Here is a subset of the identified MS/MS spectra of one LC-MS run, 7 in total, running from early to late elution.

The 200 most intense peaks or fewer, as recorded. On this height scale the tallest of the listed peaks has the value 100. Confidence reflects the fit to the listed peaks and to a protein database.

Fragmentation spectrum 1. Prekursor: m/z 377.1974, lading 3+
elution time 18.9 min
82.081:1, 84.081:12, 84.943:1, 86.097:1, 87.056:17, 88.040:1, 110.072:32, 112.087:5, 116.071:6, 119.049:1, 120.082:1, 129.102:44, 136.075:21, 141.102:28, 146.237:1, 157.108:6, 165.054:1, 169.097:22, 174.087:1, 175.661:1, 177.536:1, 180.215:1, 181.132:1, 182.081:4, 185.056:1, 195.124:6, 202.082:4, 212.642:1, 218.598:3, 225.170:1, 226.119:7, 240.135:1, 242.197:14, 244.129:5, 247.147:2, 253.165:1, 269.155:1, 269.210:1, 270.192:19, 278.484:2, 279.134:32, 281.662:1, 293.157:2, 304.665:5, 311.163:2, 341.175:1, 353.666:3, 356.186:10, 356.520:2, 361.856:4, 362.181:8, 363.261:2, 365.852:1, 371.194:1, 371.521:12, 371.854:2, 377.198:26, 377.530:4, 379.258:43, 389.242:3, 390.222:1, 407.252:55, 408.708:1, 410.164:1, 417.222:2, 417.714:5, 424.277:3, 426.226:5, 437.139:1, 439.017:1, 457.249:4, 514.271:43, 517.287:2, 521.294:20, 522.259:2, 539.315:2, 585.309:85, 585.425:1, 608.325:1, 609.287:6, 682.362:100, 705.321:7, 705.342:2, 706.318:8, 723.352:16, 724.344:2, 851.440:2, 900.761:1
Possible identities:
1. RIHNSDKPY (99%)
Observed mass: 1128.570 Da
Fragment annotation: 84.08 = K-NH3 immonium; 86.10 = L/I immonium; 87.06 = N immonium; 88.04 = D immonium; 110.07 = H immonium; 112.09 = R-NH3 immonium; 136.08 = Y immonium; 174.09 = int. NS-CO; 182.08 = y1; 195.12 = b3-H2O^2; 202.08 = int. NS; 242.20 = a2; 244.13 = int. DK; 253.17 = b2-NH3; 270.19 = b2; 279.13 = y2; 304.67 = b5^2; 353.67 = b6-NH3^2; 362.18 = b6^2; 371.19 = parent-H2O^3; 371.52 = parent-NH3^3; 371.85 = parent-NH3^3 isotope; 377.20 = parent^3; 377.53 = parent^3 isotope; 379.26 = a3; 389.24 = b3-H2O; 390.22 = b3-NH3; 407.25 = b3; 417.22 = b7-H2O^2; 417.71 = b7-NH3^2; 426.23 = b7^2; 521.29 = b4; 522.26 = y4; 608.33 = b5; 609.29 = y5; 705.32 = y6-H2O; 705.34 = b6-H2O; 723.35 = b6; 851.44 = b7

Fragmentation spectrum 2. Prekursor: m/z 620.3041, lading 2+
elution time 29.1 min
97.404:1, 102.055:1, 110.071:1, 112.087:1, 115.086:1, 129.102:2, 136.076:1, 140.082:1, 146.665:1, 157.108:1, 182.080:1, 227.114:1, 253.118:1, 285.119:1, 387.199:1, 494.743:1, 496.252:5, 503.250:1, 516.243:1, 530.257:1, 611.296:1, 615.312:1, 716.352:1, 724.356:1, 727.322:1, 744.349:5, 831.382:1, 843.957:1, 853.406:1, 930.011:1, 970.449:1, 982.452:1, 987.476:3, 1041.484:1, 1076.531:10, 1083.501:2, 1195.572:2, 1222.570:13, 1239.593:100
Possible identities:
1. RTEEVESRAY (90%)
Observed mass: 1238.594 Da
Fragment annotation: 102.06 = E immonium; 112.09 = R-NH3 immonium; 136.08 = Y immonium; 182.08 = y1; 253.12 = y2; 387.20 = b3; 496.25 = y4; 516.24 = b4; 611.30 = parent-H2O^2; 615.31 = b5; 716.35 = a6; 724.36 = y6; 727.32 = b6-NH3; 744.35 = b6; 831.38 = b7; 853.41 = y7; 970.45 = b8-NH3; 982.45 = y8; 987.48 = b8; 1041.48 = b9-NH3; 1083.50 = y9; 1239.59 = parent

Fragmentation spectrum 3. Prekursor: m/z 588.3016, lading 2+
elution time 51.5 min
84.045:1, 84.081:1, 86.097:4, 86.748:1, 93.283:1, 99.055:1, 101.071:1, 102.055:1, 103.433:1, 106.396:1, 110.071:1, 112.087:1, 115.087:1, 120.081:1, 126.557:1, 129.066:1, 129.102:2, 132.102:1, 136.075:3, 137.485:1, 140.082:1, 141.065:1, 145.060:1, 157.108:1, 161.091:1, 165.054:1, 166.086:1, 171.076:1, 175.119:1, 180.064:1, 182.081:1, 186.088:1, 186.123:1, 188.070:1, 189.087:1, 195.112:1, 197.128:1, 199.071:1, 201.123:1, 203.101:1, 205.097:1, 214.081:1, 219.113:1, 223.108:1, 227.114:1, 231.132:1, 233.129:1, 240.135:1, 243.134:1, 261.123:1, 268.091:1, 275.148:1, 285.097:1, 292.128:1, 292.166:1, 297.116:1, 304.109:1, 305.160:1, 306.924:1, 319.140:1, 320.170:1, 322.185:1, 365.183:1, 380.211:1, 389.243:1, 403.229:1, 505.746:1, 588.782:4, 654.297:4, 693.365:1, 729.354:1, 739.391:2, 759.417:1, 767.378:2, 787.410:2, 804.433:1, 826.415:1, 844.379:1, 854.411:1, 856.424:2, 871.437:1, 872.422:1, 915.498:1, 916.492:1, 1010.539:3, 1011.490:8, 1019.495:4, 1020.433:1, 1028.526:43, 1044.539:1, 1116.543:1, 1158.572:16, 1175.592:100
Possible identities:
1. RYYGNISRF (90%)
Observed mass: 1174.589 Da
Fragment annotation: 86.10 = L/I immonium; 112.09 = R-NH3 immonium; 120.08 = F immonium; 136.08 = Y immonium; 166.09 = y1; 305.16 = y2-NH3; 319.14 = b5-NH3^2; 320.17 = b2; 322.19 = y2; 654.30 = b5; 693.37 = y6; 767.38 = b6; 826.42 = a7; 854.41 = b7; 856.42 = y7; 1019.50 = y8; 1175.59 = parent

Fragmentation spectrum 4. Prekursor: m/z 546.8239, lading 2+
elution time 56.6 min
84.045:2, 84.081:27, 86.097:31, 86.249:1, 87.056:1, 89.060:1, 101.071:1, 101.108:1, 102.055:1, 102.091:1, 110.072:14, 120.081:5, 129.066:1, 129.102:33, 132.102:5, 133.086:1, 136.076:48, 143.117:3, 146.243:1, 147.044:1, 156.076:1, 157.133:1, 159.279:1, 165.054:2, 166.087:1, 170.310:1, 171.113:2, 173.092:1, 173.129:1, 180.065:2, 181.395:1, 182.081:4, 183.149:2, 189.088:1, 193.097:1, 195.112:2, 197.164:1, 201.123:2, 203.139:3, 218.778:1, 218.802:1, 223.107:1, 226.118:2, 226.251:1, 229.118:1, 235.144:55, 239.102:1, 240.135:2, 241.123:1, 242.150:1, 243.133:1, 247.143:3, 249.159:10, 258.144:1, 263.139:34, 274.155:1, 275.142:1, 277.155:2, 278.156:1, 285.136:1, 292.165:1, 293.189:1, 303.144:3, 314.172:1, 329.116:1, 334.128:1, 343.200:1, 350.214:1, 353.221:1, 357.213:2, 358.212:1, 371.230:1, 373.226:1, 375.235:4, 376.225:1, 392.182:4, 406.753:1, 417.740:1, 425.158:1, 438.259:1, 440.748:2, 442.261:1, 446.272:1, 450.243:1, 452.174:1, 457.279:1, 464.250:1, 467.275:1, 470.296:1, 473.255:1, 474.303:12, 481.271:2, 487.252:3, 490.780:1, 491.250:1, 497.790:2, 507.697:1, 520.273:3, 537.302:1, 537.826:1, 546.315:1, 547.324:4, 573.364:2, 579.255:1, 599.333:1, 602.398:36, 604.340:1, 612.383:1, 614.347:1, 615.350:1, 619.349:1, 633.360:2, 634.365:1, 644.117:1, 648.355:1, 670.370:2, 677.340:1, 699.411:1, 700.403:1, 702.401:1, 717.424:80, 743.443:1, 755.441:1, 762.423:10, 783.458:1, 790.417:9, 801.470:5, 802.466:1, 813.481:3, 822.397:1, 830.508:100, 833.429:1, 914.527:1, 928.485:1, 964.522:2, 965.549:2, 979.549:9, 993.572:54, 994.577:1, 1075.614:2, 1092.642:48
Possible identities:
1. VYIDKVRSL (99%)
Observed mass: 1091.633 Da
Fragment annotation: 84.08 = K-NH3 immonium; 86.10 = L/I immonium; 101.11 = K immonium; 132.10 = y1; 136.08 = Y immonium; 201.12 = y2-H2O; 229.12 = int. ID; 235.14 = a2; 249.16 = int. YI-CO; 263.14 = b2; 277.16 = int. YI; 278.16 = int. YI isotope; 293.19 = y5-NH3^2; 343.20 = int. DKV; 350.21 = y6-H2O^2; 357.21 = int. IDK; 358.21 = b3-H2O; 375.24 = y3; 376.23 = b3; 392.18 = int. YID; 406.75 = y7-H2O^2; 457.28 = y4-NH3; 474.30 = y4; 491.25 = b4; 520.27 = int. YIDK; 602.40 = y5; 619.35 = b5; 699.41 = y6-H2O; 700.40 = b6-H2O; 717.42 = y6; 813.48 = y7-NH3; 830.51 = y7; 993.57 = y8; 994.58 = y8 isotope; 1092.64 = parent

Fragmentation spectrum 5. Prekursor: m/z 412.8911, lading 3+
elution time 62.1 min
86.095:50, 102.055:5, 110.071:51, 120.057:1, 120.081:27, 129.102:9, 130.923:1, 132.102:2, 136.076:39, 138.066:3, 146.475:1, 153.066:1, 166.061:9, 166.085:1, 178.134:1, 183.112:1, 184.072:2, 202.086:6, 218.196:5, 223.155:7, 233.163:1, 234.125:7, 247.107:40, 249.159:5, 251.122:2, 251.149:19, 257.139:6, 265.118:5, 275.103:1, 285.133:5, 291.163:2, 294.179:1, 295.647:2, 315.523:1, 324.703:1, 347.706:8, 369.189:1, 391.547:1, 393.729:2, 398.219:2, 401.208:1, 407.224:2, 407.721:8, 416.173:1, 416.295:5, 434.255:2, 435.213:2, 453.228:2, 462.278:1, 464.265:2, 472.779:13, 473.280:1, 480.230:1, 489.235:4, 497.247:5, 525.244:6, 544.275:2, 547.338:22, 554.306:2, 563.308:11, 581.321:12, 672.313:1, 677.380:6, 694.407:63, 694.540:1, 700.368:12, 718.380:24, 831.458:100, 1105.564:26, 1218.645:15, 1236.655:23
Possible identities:
1. EYLHFMRKI (99%)
Observed mass: 1235.651 Da
Fragment annotation: 86.10 = L/I immonium; 102.06 = a1; 110.07 = H immonium; 120.08 = F immonium; 132.10 = y1; 136.08 = Y immonium; 223.16 = int. LH-CO; 251.15 = int. LH; 257.14 = int. HF-CO; 265.12 = a2; 275.10 = b2-H2O; 285.13 = int. HF; 315.52 = y7^3; 347.71 = y5^2; 398.22 = int. LHF; 407.72 = y6-NH3^2; 416.17 = int. HFM; 416.30 = y3; 464.27 = y7-NH3^2; 472.78 = y7^2; 473.28 = y7^2 isotope; 480.23 = b7-H2O^2; 489.24 = b7^2; 525.24 = b4-H2O; 544.28 = b8-H2O^2; 547.34 = y4; 554.31 = y8^2; 563.31 = int. FMRK; 672.31 = b5-H2O; 677.38 = y5-NH3; 694.41 = y5; 831.46 = y6; 1105.56 = b8; 1236.66 = parent

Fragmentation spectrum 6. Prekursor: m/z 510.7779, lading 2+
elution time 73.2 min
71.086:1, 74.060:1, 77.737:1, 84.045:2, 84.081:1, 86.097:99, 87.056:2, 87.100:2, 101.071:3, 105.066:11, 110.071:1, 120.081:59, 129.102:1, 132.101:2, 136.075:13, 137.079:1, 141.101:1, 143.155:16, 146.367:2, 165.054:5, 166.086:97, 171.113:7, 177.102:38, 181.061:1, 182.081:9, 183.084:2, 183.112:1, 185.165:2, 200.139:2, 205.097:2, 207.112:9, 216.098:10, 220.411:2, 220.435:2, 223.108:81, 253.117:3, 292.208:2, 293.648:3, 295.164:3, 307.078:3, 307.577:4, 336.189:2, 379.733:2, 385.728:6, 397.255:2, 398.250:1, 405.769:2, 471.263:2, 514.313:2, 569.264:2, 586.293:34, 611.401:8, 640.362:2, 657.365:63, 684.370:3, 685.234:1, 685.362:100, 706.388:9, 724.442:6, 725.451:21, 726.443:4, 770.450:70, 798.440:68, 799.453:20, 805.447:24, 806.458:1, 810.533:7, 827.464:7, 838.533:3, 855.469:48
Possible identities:
1. SQVRDVIGF (99%)
Observed mass: 1019.541 Da
Fragment annotation: 84.05 = Q-NH3 immonium; 86.10 = L/I immonium; 87.10 = L/I immonium isotope; 101.07 = Q immonium; 120.08 = F immonium; 166.09 = y1; 171.11 = int. IG; 205.10 = y2-H2O; 216.10 = b2; 223.11 = y2; 293.65 = b5^2; 336.19 = y3; 471.26 = b4; 569.26 = b5-NH3; 586.29 = b5; 657.37 = a6; 685.36 = b6; 706.39 = y6; 770.45 = a7; 798.44 = b7; 805.45 = y7; 806.46 = y7 isotope; 855.47 = b8

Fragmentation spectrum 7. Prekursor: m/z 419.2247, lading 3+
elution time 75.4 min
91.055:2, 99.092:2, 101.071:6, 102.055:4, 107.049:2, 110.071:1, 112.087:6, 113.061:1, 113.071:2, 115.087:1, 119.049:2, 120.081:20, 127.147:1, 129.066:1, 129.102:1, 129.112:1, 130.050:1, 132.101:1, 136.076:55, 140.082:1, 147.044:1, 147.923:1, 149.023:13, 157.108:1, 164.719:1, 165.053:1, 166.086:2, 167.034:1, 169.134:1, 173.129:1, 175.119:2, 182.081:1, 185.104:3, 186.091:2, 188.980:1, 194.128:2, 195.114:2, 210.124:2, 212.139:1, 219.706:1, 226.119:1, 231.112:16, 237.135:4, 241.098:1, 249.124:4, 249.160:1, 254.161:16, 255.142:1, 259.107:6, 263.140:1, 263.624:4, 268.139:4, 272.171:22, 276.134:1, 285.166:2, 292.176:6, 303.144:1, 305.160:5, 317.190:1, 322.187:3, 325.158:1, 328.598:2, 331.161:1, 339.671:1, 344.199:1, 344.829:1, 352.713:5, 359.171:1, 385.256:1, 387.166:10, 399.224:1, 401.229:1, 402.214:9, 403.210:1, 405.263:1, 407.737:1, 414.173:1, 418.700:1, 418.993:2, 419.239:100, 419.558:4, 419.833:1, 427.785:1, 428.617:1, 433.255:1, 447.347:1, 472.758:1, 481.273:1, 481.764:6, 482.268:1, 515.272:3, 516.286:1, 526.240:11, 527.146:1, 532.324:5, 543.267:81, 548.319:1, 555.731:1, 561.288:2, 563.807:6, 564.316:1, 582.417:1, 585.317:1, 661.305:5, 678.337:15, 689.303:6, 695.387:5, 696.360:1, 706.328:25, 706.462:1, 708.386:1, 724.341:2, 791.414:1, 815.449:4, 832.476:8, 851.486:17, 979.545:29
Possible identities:
1. EFQRYLPRF (99%)
Observed mass: 1254.652 Da
Fragment annotation: 101.07 = Q immonium; 102.06 = a1; 112.09 = R-NH3 immonium; 120.08 = F immonium; 129.11 = R immonium; 136.08 = Y immonium; 166.09 = y1; 210.12 = y3^2; 249.12 = a2; 254.16 = int. PR; 259.11 = b2-H2O; 276.13 = int. FQ; 285.17 = int. QR; 305.16 = y2-NH3; 322.19 = y2; 387.17 = b3-H2O; 401.23 = y3-H2O; 402.21 = y3-NH3; 433.26 = int. RYL; 481.76 = y7-NH3^2; 482.27 = y7-NH3^2 isotope; 532.32 = y4; 543.27 = b4-H2O; 563.81 = y8^2; 695.39 = y5; 706.33 = b5-H2O; 724.34 = b5; 851.49 = y6; 979.55 = y7

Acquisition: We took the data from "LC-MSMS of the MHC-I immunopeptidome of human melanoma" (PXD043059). The sample is from Homo sapiens. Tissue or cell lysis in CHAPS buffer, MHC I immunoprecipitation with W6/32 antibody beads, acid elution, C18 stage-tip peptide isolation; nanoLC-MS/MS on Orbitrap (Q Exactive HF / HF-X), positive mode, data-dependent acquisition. Experimental condition: extract: MHC class I immunoprecipitated peptides. Data were acquired on peptides that had not been treated with a protease.